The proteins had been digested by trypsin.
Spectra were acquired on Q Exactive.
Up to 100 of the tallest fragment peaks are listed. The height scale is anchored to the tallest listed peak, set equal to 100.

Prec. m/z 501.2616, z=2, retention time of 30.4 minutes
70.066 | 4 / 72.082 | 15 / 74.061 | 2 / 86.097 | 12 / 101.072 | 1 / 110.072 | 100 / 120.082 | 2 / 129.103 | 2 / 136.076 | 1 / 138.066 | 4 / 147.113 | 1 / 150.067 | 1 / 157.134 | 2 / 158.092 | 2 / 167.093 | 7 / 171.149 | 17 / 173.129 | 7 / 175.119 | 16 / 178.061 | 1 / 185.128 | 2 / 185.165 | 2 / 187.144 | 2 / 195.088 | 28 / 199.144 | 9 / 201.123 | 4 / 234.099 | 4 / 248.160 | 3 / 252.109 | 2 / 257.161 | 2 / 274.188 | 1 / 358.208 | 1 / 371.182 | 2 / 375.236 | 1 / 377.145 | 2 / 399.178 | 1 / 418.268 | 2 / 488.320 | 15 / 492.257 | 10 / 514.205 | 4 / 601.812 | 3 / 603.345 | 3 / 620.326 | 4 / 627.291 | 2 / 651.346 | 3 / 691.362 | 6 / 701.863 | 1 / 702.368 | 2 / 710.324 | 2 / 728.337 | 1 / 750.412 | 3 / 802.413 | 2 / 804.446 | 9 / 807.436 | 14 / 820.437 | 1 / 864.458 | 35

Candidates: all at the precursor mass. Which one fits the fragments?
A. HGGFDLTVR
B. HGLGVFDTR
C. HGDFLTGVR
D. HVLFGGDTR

The answer is HGGFDLTVR, option A. b and y ions matched: 14 for A, 4 for B, 6 for C and 2 for D.

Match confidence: very strong
Peak assignments:
* 72.082 = immonium V
* 74.061 = immonium T
* 86.097 = immonium L/I
* 110.072 = immonium H
* 120.082 = immonium F
* 158.092 = y1-NH3
* 167.093 = a2
* 173.129 = internal-TV-CO
* 175.119 = y1
* 195.088 = b2
* 201.123 = internal-TV
* 234.099 = b3-H2O
* 252.109 = b3
* 257.161 = y2-NH3
* 274.188 = y2
* 358.208 = y3-NH3
* 371.182 = a4
* 375.236 = y3
* 377.145 = internal-GGFD
* 399.178 = b4
* 488.320 = y4
* 492.257 = prec-H2O++
* 514.205 = b5
* 603.345 = y5
* 627.291 = b6
* 710.324 = b7-H2O
* 728.337 = b7
* 750.412 = y6
* 807.436 = y7
* 864.458 = y8
Another precursor seems to contribute: VVLASDGITK/2 at m/z 501.80, with y1 147.113, b2 199.144, y2 248.160, y4 418.268, y6 620.326, y7 691.362, y8 804.446